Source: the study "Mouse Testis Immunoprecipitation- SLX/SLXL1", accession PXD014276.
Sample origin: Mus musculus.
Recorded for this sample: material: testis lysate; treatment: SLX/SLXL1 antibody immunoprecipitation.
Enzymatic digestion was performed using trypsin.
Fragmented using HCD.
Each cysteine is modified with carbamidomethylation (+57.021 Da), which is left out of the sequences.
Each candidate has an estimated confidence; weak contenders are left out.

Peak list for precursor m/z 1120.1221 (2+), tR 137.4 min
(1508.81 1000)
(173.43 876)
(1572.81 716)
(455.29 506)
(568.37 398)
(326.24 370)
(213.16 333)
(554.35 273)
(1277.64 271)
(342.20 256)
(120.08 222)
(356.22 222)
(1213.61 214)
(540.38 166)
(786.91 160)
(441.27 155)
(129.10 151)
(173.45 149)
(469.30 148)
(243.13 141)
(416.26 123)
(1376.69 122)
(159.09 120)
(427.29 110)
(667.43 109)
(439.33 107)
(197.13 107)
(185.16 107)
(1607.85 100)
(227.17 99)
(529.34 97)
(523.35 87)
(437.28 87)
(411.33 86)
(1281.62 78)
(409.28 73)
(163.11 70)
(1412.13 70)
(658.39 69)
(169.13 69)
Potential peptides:
#1 LVLLEVPVVSQQM(ox)EELGLAR: probable, 90%
PTMs: oxidation on M13; Chemical formula: C99H171N25O31S; Error: +0.1 ppm; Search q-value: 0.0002; Protein match: Tudor domain-containing protein 6 (Tdrd6, P61407); Residues: 179-198; Taxon: Mus musculus; Neutral mass: 2238.230 Da
Interpreted peaks:
a2	185.16
b2	213.16
b3	326.24
int. LEV	342.20
int. LLE	356.22
a4	411.33
y4	416.26
b4	439.33
int. VLLE	455.29
y5	529.34
a5	540.38
b5	568.37
y6	658.39
b6	667.43
y14 2+	786.91
y11-CH4SO	1213.61
y12	1376.69
y14-CH4SO	1508.81
y14	1572.81